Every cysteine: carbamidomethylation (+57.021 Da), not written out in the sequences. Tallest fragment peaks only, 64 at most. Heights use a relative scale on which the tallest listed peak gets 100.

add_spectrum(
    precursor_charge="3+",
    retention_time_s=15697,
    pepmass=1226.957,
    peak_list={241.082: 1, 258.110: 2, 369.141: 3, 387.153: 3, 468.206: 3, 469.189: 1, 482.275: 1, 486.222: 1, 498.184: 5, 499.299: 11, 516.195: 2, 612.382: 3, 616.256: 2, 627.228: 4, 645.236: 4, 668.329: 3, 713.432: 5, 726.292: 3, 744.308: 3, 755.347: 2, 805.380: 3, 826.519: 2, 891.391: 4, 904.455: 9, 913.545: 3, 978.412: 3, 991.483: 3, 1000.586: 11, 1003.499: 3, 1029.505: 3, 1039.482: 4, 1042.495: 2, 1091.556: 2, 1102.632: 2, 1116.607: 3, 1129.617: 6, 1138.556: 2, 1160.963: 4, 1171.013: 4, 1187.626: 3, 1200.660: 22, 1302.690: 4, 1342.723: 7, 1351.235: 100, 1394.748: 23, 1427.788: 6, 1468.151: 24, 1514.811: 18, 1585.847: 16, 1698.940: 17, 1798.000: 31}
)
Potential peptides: {"EEQEEVFSPPASDTVHVVLASNIAESSLTLPQVR": "99%"}
Chemical formula: C160H256N42O57; Theoretical neutral mass: 3677.8424 Da; Explained intensity: 80%; Bonds covered: 20 of 33; Taxon: Toxoplasma gondii; Measured neutral mass: 3677.849 Da
Fragment assignments: y26++ 1351.235, y17 1798.000, y27++ 1394.748, y11 1200.660, y14 1514.811, y16 1698.940, y15 1585.847, y9 1000.586, y4 499.299, y26-NH3++ 1342.723, y10 1129.617, y13 1427.788, y6 713.432, b4-H2O 498.184, b5 645.236, b5-H2O 627.228, y25++ 1302.690, b3-H2O 369.141, b6 744.308, y8 913.545, b3 387.153, y5 612.382, b8 978.412, b6-H2O 726.292, internal PPASD 468.206, b4 516.195, internal EQ 258.110, y7 826.519, internal QEEV 486.222, b2-H2O 241.082, y4-NH3 482.275

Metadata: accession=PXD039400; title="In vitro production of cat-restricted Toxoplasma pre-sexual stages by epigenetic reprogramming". The study's record names Homo sapiens and Toxoplasma gondii RH. Infected human fibroblasts were lysed in cell lysis buffer. Proteins were stacked on a NuPAGE gel and digested in-gel with trypsin. NanoLC-MS/MS used a 200 cm µPAC column, a 360-min gradient and a Q Exactive HF. The digestion used trypsin. Analysis was carried out on Q Exactive HF.